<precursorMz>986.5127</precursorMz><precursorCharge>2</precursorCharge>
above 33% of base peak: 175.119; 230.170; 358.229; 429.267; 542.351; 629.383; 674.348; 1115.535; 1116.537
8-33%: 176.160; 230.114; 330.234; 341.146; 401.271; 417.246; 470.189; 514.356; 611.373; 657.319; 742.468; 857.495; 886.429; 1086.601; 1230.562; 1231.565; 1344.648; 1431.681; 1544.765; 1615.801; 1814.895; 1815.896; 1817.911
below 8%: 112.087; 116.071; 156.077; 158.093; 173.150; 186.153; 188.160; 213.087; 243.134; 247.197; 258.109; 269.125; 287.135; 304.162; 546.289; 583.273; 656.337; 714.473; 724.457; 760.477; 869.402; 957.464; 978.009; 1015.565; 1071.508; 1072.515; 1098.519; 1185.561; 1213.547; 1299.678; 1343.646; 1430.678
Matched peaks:
ion	m/z
imm(R-NH3)	112.087
y1-NH3	158.093
y1	175.119
int. PD	213.087
int. GTA	230.114
intact tag	230.170
int. EL	243.134
int. QE	258.109
y2-NH3	287.135
y2	304.162
a1	330.234
int. PDQ	341.146
b1	358.229
a2	401.271
y3	417.246
b2	429.267
int. PDQE	470.189
a3	514.356
b3	542.351
y4	546.289
int. PDQEL	583.273
b4-H2O	611.373
b4	629.383
y5-H2O	656.337
y5-NH3	657.319
y5	674.348
a5	714.473
b5-H2O	724.457
b5	742.468
b6	857.495
y7-NH3	869.402
y7	886.429
y8	957.464
precursor-NH3(2+)	978.009
b8	1015.565
b9	1086.601
y10	1115.535
y10+i	1116.537
y11-NH3	1213.547
y11	1230.562
y11+i	1231.565
y12	1343.646
y13	1430.678
Candidates, best first:
1. (+229.16)-QAISLDGTAPDQELER, very strong, 99%
Modified residues: a TMT 6/10/11-plex tag on the N-terminus | Formula: C80[13C]4H139N22[15N]O31 | Protein: RE66761p (Tom70, Q8MT29) | Species: Drosophila melanogaster | Measured neutral mass: 1971.011 Da | Order not fixed by the main ion series: G7-T8, P10-D11

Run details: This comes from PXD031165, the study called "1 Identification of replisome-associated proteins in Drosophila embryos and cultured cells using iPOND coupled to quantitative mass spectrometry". Sampled organism(s): Drosophila melanogaster. Experimental condition: extract: iPOND streptavidin pull-down of EdU-labelled nascent chromatin; multiplexed conditions: EdU pulse and thymidine chase replicates. The protein sample was treated with trypsin for digestion. MS/MS fragmentation: HCD.